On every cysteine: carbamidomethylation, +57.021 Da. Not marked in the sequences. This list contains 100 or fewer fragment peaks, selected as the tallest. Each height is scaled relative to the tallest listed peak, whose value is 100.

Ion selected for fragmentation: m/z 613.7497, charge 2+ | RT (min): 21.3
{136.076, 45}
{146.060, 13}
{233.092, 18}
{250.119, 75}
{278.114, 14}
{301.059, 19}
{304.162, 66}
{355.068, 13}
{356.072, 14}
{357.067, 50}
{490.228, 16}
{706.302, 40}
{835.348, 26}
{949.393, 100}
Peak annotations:
304.162 y2 +ER
490.228 y4 +AD
706.302 y6 +SE
835.348 y7 +E
949.393 y8 +N
278.114 b2 +NY
250.119 a2
136.076 immonium Y
Top candidate: NYNESEADER (prob. 0.99)
Modifications: none
Elemental formula: C48H71N15O23
Precursor mass error: +0.1 ppm
Explained intensity: 75%
Bonds covered: 5 of 9
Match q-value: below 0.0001
Taxon: Solanum lycopersicum

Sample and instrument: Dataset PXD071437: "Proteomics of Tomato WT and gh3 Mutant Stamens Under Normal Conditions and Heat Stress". The sample derives from Solanum lycopersicum. Proteomes of tomato Micro-Tom wild type and gh3 mutant stamens are compared. Stamens from 10 mm buds were sampled under normal conditions and after 5 days of heat stress. The design tests genotype and heat effects. Recorded for this sample: strain: Micro-Tom; material: stamens from 10 mm floral buds. Protein digestion was performed with trypsin. Spectrometer: Q Exactive.